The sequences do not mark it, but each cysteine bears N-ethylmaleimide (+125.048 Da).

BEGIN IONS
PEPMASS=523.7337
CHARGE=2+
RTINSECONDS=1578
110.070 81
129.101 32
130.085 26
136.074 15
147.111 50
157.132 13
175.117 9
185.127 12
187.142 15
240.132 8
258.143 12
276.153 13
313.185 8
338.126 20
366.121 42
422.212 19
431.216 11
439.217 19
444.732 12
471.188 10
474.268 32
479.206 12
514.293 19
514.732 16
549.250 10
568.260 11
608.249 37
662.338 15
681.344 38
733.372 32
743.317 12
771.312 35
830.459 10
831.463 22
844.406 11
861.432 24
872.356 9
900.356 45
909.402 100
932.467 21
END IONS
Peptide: HCIEYEK
Certainty: confident
Elemental formula: C46H67N11O15S; Theoretical neutral mass: 1045.4539 Da; Precursor mass error: -1.0 ppm; Matched intensity: 68%; Backbone bonds with an ion: 6 of 6; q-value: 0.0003; Observed mass: 1045.453 Da; Order not fixed by the main ion series: none
Fragment assignments: 110.070 immonium H | 129.101 y1-H2O | 130.085 y1-NH3 | 136.074 immonium Y | 147.111 y1 | 258.143 y2-H2O | 276.153 y2 | 338.126 a2 | 366.121 b2 | 439.217 y3 | 471.188 internal CIE | 479.206 b3 | 514.732 precursor-H2O^2 | 568.260 y4 | 608.249 b4 | 681.344 y5 | 743.317 a5 | 771.312 b5 | 872.356 a6 | 900.356 b6 | 909.402 y6

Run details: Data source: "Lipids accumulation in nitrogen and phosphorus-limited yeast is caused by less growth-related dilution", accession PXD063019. The study's record names Yarrowia lipolytica and Rhodotorula toruloides. Proteins were subjected to digestion with trypsin. Precursor fragmentation: HCD.